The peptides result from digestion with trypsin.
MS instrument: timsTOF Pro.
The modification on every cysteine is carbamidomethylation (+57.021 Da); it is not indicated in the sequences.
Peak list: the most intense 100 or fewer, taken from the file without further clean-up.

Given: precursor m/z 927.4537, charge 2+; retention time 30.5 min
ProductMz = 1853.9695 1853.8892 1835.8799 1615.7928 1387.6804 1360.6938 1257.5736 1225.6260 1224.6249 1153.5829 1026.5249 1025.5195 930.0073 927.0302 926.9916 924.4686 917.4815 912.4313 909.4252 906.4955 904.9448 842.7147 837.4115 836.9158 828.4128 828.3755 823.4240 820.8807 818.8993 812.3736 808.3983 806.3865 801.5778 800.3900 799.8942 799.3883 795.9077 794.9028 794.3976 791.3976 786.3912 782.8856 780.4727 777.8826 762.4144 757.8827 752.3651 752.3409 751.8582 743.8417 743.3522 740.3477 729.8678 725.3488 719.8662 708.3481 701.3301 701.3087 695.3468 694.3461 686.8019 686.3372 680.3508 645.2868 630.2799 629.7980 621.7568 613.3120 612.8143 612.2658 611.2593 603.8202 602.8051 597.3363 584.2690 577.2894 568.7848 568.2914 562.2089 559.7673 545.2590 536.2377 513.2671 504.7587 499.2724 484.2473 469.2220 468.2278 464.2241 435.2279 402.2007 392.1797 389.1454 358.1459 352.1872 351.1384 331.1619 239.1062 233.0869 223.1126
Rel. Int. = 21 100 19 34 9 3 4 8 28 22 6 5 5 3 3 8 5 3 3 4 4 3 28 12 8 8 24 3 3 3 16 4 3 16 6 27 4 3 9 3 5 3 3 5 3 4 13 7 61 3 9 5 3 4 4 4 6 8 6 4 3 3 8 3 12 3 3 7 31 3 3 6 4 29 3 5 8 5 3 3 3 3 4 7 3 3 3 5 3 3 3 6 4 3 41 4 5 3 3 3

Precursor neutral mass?
1852.893 Da, obtained as 2 × (m/z − 1.00728).

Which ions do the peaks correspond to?
239.1062 y2 | 352.1872 y3 | 630.2799 y5 | 701.3087 y6 | 1257.5736 y11 | 597.3363 b5 | 823.4240 b7 | 924.4686 b8 | 1025.5195 b9 | 513.2671 b9^2+ | 1153.5829 b10 | 577.2894 b10^2+ | 1224.6249 b11 | 612.8143 b11^2+ | 1387.6804 b12 | 694.3461 b12^2+ | 751.8582 b13^2+ | 1615.7928 b14 | 808.3983 b14^2+ | 836.9158 b15^2+ | 504.7587 b9-NH3^2+ | 568.2914 b10-H2O^2+ | 568.7848 b10-NH3^2+ | 603.8202 b11-H2O^2+ | 743.3522 b13-NH3^2+ | 799.3883 b14-H2O^2+ | 828.4128 b15-NH3^2+ | 1853.8892 prec | 331.1619 int(TTQ) | 392.1797 int(YDL) | 402.2007 int(TTQA) | 484.2473 int(TRPE) | 613.3120 b11^2+ isotope | 752.3651 b13^2+ isotope | 799.8942 b14-H2O^2+ isotope | 1026.5249 b9 isotope | 1225.6260 b11 isotope

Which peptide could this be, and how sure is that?
- LTRPEPETTQAYDLGY: 99%